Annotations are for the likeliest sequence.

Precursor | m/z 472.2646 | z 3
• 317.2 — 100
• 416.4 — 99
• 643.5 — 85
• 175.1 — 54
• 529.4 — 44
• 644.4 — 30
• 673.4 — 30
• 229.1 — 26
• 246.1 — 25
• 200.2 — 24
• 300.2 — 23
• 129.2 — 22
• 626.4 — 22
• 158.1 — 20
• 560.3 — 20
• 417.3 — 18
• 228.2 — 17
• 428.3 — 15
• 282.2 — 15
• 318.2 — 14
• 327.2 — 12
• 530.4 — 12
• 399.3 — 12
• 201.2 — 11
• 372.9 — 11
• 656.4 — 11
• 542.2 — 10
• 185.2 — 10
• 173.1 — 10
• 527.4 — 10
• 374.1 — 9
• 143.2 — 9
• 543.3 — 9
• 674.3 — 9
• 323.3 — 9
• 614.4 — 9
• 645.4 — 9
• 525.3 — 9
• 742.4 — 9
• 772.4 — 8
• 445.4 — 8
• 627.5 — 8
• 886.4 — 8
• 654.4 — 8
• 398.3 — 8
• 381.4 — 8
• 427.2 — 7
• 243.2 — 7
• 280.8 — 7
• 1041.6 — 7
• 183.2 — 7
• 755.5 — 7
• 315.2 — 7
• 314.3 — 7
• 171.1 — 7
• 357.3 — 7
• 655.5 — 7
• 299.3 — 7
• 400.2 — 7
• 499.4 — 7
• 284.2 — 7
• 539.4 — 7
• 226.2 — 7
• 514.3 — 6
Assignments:
ion	m/z
y(1)	175.1
b(2)-H2O or y(2)-H2O	228.2
b(2)-NH3 or y(2)-NH3	229.1
b(2) or y(2)	246.1
b(5)++	280.8
y(3)-H2O	299.3
y(3)-NH3	300.2
y(3)	317.2
b(3)-NH3	357.3
y(4)-H2O	398.3
y(4)-NH3	399.3
y(4)	416.4
y(4) 13C	417.3
b(4)-H2O	427.2
b(4)-NH3 or y(8)++	428.3
b(4)	445.4
y(5)	529.4
y(5) 13C	530.4
b(5)-H2O	542.2
b(5)	560.3
y(6)-NH3	626.4
y(6)-NH3 13C	627.5
y(6)	643.5
y(6) 13C	644.4
b(6)-NH3	656.4
b(6)	673.4
b(6) 13C	674.3
y(7)	742.4
b(7)-NH3	755.5
b(7)	772.4
b(8)	886.4
y(10)	1041.6
Candidates, best first:
  MNKADLVNLVAAR: very high
Theoretical neutral mass: 1413.7762 Da
Matched intensity: 70%
Bonds covered: 9 of 12
Source protein: DNA-binding protein (C7K08_10720, A0A2P7ECF7)
Order taken from the database: M1-K3

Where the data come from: Sample source (organism): Synechococcus sp. Recorded for this sample: strain: WH7803; genotype: wild type; medium: ASW medium. Digestion: trypsin. Acquired on Orbitrap Fusion with HCD. Fragment masses are of low resolution, good to about 0.5 m/z.